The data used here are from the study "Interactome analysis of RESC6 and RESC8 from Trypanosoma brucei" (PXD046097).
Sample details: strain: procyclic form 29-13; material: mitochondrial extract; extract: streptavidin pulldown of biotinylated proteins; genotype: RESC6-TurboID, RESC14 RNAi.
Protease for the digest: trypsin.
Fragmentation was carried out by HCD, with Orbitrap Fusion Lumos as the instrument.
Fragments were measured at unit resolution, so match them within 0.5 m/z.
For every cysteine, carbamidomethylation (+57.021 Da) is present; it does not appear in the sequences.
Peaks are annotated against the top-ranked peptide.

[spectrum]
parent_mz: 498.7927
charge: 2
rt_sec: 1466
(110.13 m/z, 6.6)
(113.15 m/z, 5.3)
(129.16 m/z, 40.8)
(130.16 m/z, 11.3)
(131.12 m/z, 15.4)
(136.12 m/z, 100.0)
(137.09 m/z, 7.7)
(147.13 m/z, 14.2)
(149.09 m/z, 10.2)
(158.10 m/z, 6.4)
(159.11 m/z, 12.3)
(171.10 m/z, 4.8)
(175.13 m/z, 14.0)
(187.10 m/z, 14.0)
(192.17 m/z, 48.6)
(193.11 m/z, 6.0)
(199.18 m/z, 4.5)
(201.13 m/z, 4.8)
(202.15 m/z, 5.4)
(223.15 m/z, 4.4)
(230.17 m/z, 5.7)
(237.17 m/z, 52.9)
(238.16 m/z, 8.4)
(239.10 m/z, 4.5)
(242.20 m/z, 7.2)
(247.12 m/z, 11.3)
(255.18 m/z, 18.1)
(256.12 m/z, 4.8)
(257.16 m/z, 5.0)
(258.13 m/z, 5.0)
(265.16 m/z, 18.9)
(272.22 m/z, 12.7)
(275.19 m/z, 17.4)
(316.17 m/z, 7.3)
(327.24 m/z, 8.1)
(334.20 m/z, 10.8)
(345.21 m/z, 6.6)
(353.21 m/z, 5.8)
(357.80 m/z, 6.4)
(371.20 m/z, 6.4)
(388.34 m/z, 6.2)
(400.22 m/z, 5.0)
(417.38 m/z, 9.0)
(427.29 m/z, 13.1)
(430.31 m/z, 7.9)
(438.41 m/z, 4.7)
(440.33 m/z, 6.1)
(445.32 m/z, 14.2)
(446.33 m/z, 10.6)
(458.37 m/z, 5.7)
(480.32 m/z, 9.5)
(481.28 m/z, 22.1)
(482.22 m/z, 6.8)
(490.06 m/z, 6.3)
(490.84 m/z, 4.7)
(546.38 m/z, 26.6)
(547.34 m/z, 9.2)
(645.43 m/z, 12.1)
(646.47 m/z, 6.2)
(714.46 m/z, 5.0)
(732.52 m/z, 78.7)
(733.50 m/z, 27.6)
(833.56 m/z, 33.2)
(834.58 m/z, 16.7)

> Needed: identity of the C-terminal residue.
Lysine, symbol K.

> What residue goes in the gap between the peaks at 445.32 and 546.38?
Spacing 101.06 -> threonine (T), residue mass 101.05.

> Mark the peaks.
y1+	147.13
y2+	275.19
y3+	388.34
y4+	445.32
y4++	223.15
y5+	546.38
y6+	645.43
y7+	732.52
y8+	833.56
y8++	417.38
b2+	265.16
y1-H2O+	129.16
y2-H2O+	257.16
y2-NH3+	258.13
y3-NH3+	371.20
y4-H2O+	427.29
y7-H2O+	714.46
b2-H2O+	247.12
b3-H2O+	334.20
a2+	237.17
y5+ iso1	547.34
y6+ iso1	646.47
y7+ iso1	733.50
y8+ iso1	834.58

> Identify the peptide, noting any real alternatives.
- YTSVTGLKK [almost certain, 99%]

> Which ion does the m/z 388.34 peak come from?
The ion observed at m/z 388.34 is y3+. It represents the last 3 residues (LKK), charge 1+.